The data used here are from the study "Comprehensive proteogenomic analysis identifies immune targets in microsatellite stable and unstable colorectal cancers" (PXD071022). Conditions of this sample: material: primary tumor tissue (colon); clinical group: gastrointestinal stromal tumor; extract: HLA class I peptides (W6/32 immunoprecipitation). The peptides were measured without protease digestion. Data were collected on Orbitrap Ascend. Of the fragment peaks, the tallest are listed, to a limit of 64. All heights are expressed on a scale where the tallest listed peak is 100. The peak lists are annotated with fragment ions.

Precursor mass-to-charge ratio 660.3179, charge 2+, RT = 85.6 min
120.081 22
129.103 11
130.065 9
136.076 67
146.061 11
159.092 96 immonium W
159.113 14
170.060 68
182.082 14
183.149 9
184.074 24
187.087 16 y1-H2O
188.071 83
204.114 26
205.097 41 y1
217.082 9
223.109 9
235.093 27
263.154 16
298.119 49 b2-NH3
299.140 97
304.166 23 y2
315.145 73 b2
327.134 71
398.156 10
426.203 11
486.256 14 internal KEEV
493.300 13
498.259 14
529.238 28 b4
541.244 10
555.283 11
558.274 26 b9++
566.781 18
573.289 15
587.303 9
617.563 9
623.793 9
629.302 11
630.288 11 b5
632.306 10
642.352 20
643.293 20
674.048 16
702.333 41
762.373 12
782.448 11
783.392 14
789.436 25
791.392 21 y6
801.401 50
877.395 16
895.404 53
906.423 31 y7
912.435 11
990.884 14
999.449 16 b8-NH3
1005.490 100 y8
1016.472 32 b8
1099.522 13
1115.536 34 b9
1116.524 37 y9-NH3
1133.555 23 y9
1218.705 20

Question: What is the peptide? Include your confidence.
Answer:
  WQVDTKEEVW (99%)

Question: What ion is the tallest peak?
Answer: m/z 1005.490: y8, the last 8 residues (VDTKEEVW), charge 1+.

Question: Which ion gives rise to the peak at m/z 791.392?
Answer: The ion at m/z 791.392 is y6, corresponding to the last 6 residues (TKEEVW), charge 1+.

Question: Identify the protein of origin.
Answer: Angio-associated migratory cell protein (AAMP, Q13685), residues 161 to 170.